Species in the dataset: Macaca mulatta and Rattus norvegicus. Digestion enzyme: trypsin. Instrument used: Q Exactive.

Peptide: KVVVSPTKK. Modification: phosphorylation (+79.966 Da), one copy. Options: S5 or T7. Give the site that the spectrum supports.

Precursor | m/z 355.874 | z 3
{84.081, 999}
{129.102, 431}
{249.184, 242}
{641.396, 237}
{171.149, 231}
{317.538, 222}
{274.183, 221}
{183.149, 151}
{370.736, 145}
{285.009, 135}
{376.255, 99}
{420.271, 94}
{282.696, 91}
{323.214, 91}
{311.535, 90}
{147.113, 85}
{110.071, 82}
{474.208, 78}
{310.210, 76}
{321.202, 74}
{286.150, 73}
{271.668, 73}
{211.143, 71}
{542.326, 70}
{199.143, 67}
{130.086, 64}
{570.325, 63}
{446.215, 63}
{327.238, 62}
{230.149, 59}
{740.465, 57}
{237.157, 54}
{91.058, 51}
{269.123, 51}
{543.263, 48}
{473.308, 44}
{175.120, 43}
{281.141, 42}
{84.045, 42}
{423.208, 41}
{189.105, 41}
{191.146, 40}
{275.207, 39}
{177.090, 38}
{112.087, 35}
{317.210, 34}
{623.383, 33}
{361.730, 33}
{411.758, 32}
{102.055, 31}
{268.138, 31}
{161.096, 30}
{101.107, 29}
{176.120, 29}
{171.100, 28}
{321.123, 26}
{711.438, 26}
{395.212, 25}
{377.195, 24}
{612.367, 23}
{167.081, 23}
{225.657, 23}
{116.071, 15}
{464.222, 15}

The modified site is S5, giving KVVVS[+79.9663]PTKK. Localization to S5 is in line with y4^2 at 237.157, y3 at 376.255 and y4 at 473.308; localization to T7 is not.

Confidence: high
Fragment assignments: 147.11 [y1] | 275.21 [y2] | 376.26 [y3] | 473.31 [y4] | 237.16 [y4^2] | 327.24 [b3] | 129.10 [y1-18] | 130.09 [y1-17] | 542.33 [y5-98] | 271.67 [y5-98^2] | 641.40 [y6-98] | 321.20 [y6-98^2] | 740.47 [y7-98] | 370.74 [y7-98^2] | 420.27 [y8-98^2] | 211.14 [b2-17] | 310.21 [b3-17] | 101.11 [a1] | 323.21 [p-98^3] | 84.08 [imm. K-17]